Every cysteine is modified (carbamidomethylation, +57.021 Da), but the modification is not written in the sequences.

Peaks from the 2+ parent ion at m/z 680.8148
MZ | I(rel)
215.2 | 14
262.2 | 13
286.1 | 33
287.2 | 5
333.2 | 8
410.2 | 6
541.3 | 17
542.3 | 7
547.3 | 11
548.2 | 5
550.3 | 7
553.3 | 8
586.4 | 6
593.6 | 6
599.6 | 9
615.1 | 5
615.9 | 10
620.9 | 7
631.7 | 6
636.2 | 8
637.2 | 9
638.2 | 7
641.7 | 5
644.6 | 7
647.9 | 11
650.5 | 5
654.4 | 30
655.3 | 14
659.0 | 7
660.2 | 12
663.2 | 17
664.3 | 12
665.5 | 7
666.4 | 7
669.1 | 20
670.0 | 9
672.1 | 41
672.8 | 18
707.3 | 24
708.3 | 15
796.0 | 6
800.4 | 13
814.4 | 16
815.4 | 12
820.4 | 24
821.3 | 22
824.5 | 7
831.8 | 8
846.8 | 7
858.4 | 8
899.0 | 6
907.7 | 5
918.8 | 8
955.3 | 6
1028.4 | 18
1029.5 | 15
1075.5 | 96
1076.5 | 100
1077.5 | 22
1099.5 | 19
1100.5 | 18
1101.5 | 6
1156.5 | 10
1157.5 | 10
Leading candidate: DVAPGTLCDVAGW
Posterior probability: 0.99
PTMs: only the fixed ones
Theoretical neutral mass: 1359.6129 Da
Intensity explained: 44%
Cleavages seen: 8 of 12
Protein: Complement factor D (CFD, P00746)
Protein positions: 141-153
Protein's organism: Homo sapiens
Precursor neutral mass: 1359.615 Da
Peptide ends: one end was not made by the enzyme
Labelled peaks:
y10: 1075.5
precursor-H2O²⁺: 672.1
b3: 286.1
b7: 654.4
y7: 820.4
y6: 707.3
b11: 1099.5
b10: 1028.4
b6: 541.3
b8: 814.4
b10 isotope: 1029.5
b7 isotope: 655.3
b2: 215.2
y2: 262.2
y5: 547.3
b12: 1156.5
y3: 333.2
b6 isotope: 542.3

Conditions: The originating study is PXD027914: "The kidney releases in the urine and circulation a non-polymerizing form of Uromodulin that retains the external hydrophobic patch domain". The sample comes from Homo sapiens. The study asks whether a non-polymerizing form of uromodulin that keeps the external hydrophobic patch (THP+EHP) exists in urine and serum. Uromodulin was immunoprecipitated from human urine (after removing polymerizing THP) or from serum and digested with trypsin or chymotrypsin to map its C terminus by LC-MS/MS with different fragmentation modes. Conditions of this sample: method: Orbitrap Fusion Lumos, chymotrypsin digest, CID. The protein sample was treated with chymotrypsin for digestion. Fragmented by CID. The fragment scans are low resolution (about ±0.5 m/z).